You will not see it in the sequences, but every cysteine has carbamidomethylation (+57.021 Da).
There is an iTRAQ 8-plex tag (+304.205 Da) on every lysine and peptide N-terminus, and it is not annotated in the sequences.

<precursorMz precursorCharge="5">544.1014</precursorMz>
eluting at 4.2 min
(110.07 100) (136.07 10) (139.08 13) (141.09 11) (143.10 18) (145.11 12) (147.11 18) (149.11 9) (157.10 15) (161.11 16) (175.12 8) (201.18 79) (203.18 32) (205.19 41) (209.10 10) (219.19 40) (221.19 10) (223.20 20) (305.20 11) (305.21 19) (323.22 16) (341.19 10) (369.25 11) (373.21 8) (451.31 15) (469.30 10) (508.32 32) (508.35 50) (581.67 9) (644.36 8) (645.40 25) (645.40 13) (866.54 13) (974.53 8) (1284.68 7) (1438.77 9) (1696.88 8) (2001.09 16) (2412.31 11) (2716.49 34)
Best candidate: KEAKEEDEEAHGK - very strong, 99%
Calculated monoisotopic mass: 2715.5114 Da
Precursor mass error: -15.0 ppm
Explained intensity: 30%
Fragment ions: imm. H (110.07), y2 (508.35), b9 (2001.09), y1 (451.31), y3 (645.40), b2 (866.54), b1^2 (369.25), b3^2 (469.30), b7^3 (581.67), y6 (974.53)

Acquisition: Material from Arachis hypogaea was analysed. Conditions of this sample: run type: fraction series; material: shell; extract: high-pH reversed-phase peptide fraction; itraq channels: mixed treatment conditions. The protease here was trypsin. Recorded on TripleTOF 5600.